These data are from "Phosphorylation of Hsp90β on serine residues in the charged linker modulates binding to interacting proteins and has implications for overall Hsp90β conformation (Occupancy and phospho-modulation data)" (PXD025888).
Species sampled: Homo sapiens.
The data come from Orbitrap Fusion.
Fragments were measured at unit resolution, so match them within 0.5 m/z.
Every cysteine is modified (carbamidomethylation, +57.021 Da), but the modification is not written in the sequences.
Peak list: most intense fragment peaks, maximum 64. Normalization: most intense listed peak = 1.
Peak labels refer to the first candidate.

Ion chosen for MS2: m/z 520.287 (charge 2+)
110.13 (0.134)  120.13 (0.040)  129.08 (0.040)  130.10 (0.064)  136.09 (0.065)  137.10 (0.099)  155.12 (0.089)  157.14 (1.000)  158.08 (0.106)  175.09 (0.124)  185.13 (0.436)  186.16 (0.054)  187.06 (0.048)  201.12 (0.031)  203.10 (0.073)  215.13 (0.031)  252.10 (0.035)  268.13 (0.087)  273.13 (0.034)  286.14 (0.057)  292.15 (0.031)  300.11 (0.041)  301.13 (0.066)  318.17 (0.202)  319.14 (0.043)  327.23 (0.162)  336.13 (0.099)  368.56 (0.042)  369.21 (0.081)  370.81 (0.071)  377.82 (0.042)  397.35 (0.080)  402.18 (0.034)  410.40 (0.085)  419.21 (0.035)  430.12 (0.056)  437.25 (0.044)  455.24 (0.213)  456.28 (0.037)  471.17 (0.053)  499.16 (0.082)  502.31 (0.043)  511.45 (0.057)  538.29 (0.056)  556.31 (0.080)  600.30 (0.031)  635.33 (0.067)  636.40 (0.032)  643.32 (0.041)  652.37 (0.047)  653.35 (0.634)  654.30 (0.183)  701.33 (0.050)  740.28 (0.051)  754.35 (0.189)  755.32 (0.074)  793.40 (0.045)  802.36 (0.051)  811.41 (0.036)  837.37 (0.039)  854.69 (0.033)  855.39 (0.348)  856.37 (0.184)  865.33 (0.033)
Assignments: 155.12 -> y1 +K(+8), 318.17 -> y2 +Y, 455.24 -> y3 +H, 556.31 -> y4 +T, 653.35 -> y5 +P, 327.23 -> y5++, 754.35 -> y6 +T, 855.39 -> y7 +T, 185.13 -> b2 +AL, 286.14 -> b3 +T, 137.10 -> y1-H2O, 301.13 -> y2-NH3, 437.25 -> y3-H2O, 538.29 -> y4-H2O, 635.33 -> y5-H2O, 837.37 -> y7-H2O, 268.13 -> b3-H2O, 369.21 -> b4-H2O, 157.14 -> a2, 110.13 -> imm H, 136.09 -> imm Y, 654.30 -> y5 iso1, 755.32 -> y6 iso1, 856.37 -> y7 iso1
Putative peptide: ALTTPTHYK(+8)
Estimated confidence: 99%
Modifications: a heavy SILAC label on K9
Chemical formula: C41[13C]6H74N10[15N]2O14
Explained intensity: 69%
Protein match: Nuclear pore complex protein Nup98-Nup96 (NUP98, P52948)
Species: Homo sapiens
Precursor neutral mass: 1038.559 Da
Residues whose order the peaks leave open: A1-L2